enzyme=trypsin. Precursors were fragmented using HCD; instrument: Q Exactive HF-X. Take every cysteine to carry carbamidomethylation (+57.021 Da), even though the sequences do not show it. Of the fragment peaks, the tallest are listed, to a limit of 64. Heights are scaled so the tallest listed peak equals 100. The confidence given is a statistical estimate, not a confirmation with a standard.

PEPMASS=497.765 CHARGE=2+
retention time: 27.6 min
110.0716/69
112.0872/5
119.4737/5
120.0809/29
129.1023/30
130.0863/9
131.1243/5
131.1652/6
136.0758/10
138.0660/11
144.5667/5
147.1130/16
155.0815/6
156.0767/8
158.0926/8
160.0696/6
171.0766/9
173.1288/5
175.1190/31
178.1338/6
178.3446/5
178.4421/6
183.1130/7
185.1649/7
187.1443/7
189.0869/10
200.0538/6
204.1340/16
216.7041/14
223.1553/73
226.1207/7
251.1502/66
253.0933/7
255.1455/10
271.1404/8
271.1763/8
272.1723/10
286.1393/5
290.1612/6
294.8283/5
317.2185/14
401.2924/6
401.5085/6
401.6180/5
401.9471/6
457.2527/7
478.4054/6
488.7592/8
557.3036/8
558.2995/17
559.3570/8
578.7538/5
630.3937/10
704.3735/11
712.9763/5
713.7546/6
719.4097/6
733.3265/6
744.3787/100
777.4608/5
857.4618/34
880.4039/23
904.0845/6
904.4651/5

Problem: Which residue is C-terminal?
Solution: Arginine (R)

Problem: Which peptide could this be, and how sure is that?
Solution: HLWTANPR
Reliability: high, 99%

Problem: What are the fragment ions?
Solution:
- 175.1190: y1 +R
- 272.1723: y2 +P
- 457.2527: y4 +AN
- 558.2995: y5 +T
- 744.3787: y6 +W
- 857.4618: y7 +L
- 251.1502: b2 +HL
- 158.0926: y1-17
- 255.1455: y2-17
- 271.1404: y5-17^2
- 223.1553: a2
- 488.7592: prec-18^2
- 110.0716: immonium H
- 112.0872: immonium R-17